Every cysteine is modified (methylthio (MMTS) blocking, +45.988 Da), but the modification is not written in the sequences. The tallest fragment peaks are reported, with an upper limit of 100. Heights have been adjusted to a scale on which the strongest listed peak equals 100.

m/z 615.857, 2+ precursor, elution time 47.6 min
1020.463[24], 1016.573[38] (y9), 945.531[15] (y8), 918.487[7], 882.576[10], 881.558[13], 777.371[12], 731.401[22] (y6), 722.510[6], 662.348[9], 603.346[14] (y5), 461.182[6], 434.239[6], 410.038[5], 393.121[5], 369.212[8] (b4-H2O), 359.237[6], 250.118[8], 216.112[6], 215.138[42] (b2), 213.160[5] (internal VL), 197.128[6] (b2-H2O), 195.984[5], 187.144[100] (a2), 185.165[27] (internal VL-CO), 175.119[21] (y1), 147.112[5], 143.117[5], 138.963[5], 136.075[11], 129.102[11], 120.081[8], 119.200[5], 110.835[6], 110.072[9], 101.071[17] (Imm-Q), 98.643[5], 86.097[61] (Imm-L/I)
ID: TIATIQSVLER (prob. 99%)
Modifications: none
Monoisotopic mass: 1229.6980 Da
Matched intensity: 65%
Backbone bonds with an ion: 5 of 10
From protein: Pyridoxal kinase (LOC103511564, A0A3Q0J2X6)
Neutral mass: 1229.699 Da

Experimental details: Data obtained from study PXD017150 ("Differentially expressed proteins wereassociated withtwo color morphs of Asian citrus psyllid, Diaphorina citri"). The sample was sourced from Diaphorina citri. Whole psyllids cryoground, TCA/acetone precipitation, urea/TEAB resuspension, DTT reduction, MMTS alkylation, trypsin digestion, MCX SPE cleanup; LC-MS/MS on a Q Exactive. Proteins were subjected to digestion with trypsin. These spectra were measured on Q Exactive.